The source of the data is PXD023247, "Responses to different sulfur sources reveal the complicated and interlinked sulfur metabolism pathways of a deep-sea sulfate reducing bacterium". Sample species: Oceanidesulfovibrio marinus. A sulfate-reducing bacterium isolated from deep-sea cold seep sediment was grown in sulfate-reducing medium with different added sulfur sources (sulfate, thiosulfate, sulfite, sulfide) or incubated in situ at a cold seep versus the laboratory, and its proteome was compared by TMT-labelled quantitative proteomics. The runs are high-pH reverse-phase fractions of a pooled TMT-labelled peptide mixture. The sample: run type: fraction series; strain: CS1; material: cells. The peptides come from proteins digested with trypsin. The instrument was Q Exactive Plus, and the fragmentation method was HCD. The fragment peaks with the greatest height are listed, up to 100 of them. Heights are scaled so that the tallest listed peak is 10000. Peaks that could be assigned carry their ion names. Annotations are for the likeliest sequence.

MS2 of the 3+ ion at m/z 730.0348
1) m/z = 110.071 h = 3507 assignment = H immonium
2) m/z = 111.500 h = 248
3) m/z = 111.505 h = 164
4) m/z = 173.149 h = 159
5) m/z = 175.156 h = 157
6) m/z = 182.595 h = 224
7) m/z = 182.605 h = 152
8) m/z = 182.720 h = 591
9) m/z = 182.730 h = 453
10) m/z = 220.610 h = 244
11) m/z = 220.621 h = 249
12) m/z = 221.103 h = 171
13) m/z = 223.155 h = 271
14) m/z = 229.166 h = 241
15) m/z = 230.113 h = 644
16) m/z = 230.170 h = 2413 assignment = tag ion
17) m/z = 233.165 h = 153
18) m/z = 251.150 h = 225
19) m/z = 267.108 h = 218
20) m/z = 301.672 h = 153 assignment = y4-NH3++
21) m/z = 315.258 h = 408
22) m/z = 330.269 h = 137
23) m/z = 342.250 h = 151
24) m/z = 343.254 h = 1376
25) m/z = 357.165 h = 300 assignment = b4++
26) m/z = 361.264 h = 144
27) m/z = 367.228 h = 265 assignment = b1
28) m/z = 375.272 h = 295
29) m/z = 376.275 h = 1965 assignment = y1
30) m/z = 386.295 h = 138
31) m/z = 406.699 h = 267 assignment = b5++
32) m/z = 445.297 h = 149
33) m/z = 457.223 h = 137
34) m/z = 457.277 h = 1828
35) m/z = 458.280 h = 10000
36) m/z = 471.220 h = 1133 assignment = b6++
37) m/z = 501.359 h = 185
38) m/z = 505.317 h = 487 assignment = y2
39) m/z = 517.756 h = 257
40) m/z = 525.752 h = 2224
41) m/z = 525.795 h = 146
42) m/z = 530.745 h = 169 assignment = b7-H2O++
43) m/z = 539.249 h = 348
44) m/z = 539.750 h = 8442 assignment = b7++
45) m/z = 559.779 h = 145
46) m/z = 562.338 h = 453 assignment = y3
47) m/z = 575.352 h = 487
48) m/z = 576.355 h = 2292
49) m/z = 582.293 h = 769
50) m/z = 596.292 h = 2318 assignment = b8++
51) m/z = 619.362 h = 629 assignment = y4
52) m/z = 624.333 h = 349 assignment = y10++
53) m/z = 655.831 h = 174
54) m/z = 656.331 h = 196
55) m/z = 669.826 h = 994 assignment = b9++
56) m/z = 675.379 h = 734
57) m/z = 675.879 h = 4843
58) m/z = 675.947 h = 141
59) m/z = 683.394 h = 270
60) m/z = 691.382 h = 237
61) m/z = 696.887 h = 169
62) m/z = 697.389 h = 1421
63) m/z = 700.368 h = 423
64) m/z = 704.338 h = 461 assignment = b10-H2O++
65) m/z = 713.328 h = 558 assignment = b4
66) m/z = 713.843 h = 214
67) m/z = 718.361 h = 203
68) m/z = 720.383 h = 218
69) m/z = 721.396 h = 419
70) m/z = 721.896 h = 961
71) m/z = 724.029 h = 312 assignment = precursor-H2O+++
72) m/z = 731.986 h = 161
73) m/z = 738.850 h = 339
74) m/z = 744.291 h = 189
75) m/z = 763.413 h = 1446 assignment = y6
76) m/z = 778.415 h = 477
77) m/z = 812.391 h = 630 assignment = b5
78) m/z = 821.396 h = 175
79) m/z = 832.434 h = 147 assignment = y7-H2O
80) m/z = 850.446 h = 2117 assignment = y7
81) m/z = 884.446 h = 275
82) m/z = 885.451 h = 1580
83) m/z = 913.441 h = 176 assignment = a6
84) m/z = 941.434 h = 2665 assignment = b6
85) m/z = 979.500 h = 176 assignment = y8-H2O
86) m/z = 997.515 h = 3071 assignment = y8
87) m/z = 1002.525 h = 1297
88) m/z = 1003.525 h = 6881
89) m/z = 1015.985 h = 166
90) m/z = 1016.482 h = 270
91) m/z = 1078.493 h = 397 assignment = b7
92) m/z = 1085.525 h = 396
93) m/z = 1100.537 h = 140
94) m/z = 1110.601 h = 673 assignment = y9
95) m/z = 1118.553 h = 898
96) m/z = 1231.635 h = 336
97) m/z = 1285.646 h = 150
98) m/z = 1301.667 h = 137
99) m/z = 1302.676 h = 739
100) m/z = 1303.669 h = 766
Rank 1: (tmt)-HC(cam)GEVEHIFSSGGGEK(tmt) (prob. 0.99)
Calculated monoisotopic mass: 2187.0784 Da | Error: +1.9 ppm | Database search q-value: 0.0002 | Species: Oceanidesulfovibrio marinus | Neutral mass: 2187.083 Da | Order not shown by the fragments: C2-E4, S11-G12
Probable co-eluting peptide: (tmt)-LDPQSDAEK(tmt)/2 at m/z 730.90, with b2 458.28, y3 576.36, b4 683.39, y4 691.38, y5 778.42, b6 885.45, y7 1003.53, b8 1085.53, y8 1118.55